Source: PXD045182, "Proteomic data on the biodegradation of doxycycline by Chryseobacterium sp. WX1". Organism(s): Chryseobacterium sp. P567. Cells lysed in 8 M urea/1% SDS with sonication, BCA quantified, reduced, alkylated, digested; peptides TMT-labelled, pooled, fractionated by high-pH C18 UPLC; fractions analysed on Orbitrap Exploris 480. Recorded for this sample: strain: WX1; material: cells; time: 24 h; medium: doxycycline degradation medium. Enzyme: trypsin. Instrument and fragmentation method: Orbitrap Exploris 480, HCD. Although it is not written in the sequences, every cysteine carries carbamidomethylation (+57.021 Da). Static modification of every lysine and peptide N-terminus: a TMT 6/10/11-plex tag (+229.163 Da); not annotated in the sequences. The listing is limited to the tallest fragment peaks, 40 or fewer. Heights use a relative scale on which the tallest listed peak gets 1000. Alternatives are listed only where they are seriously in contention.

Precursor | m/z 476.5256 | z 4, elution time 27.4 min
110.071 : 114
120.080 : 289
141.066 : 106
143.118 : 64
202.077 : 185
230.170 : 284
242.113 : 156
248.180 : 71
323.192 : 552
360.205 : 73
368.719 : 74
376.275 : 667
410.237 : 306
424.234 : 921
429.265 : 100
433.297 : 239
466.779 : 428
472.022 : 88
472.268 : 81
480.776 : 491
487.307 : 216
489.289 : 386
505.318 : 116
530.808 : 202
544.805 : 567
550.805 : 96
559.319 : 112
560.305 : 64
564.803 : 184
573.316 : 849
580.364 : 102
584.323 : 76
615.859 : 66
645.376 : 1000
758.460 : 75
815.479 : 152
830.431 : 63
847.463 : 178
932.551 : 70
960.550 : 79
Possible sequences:
* RFEGQLQGLGT[Dehydrated]EK | 80%
* RFEGQLQGLGTE[Dehydrated]K | 5%
Positional isomers that this scan does not fully resolve.
From protein: Periplasmic chaperone PpiD (EU348_13335, A0A411DP82)
Protein positions: 513-525
Precursor neutral mass: 1902.073 Da
Identified fragments (top candidate):
110.071 : 114 ?
120.080 : 289 immonium F
141.066 : 106 internal GT[Dehydrated]
143.118 : 64 ?
202.077 : 185 ?
230.170 : 284 intact tag
242.113 : 156 ?
248.180 : 71 ?
323.192 : 552 y4 2+
360.205 : 73 b4 2+
368.719 : 74 ?
376.275 : 667 y1
410.237 : 306 ?
424.234 : 921 b5 2+
429.265 : 100 ?
433.297 : 239 ?
466.779 : 428 ?
472.022 : 88 prec-H2O 4+
472.268 : 81 ?
480.776 : 491 b6 2+
487.307 : 216 y2-H2O
489.289 : 386 ?
505.318 : 116 y2
530.808 : 202 ?
544.805 : 567 b7 2+
550.805 : 96 ?
559.319 : 112 ?
560.305 : 64 ?
564.803 : 184 b8-NH3 2+
573.316 : 849 b8 2+
580.364 : 102 ?
584.323 : 76 ?
615.859 : 66 ?
645.376 : 1000 y4
758.460 : 75 y5
815.479 : 152 y6
830.431 : 63 b5-NH3
847.463 : 178 b5
932.551 : 70 a6
960.550 : 79 b6